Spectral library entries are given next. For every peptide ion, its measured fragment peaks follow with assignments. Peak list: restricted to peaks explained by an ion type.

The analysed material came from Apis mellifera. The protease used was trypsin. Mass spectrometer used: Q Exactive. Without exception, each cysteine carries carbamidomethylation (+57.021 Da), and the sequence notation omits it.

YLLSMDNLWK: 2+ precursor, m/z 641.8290
-----
	ion 129.102: 230 y_1-H2O+
	ion 130.086: 112 y_1-NH3+
	ion 136.076: 1000 imm Y
	ion 147.113: 177 y_1+
	ion 159.092: 188 imm W
	ion 249.159: 607 a_2+
	ion 277.153: 211 b_2+
	ion 333.191: 145 y_2+
	ion 448.150: 46 int. SMDN
	ion 560.314: 56 y_4+
	ion 806.393: 63 y_6+
	ion 893.419: 216 y_7+
	ion 1006.494: 196 y_8+
-----
Posterior probability: 0.99

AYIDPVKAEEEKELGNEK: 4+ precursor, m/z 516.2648
-----
	ion 129.102: 622 y_1-H2O+
	ion 130.087: 112 y_1-NH3+
	ion 136.076: 1000 imm Y
	ion 147.113: 146 y_1+
	ion 169.133: 194 int. PV-CO
	ion 197.129: 99 int. PV
	ion 201.124: 148 int. ID-CO
	ion 207.112: 614 a_2+
	ion 213.086: 40 int. DP
	ion 229.118: 102 int. ID
	ion 235.109: 129 b_2+
	ion 258.144: 129 y_2-H2O+
	ion 447.219: 99 y_4+
	ion 533.946: 112 y_14+++
	ion 560.305: 176 y_5+
	ion 689.341: 191 y_6+
	ion 817.446: 46 y_7+
	ion 1275.602: 209 y_11+
	ion 1403.699: 463 y_12+
	ion 1599.805: 466 y_14+
-----
Posterior probability: 0.99

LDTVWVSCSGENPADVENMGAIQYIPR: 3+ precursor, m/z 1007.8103
-----
	ion 159.091: 71 imm W
	ion 175.119: 174 y_1+
	ion 229.117: 86 b_2+
	ion 246.091: 44 int. NM
	ion 255.141: 44 y_2-NH3+
	ion 272.171: 758 y_2+
	ion 284.124: 235 int. PAD
	ion 286.154: 81 int. VW
	ion 312.154: 145 b_3-H2O+
	ion 330.165: 97 b_3+
	ion 385.255: 102 y_3+
	ion 411.225: 57 b_4-H2O+
	ion 502.226: 51 int. DTVW
	ion 548.316: 229 y_4+
	ion 615.321: 47 b_5+
	ion 676.372: 270 y_5+
	ion 696.364: 53 b_6-H2O+
	ion 714.375: 69 b_6+
	ion 789.455: 265 y_6+
	ion 860.491: 95 y_7+
	ion 917.514: 1000 y_8+
	ion 1048.546: 83 y_9+
	ion 1162.586: 383 y_10+
	ion 1291.630: 365 y_11+
-----
Posterior probability: 0.99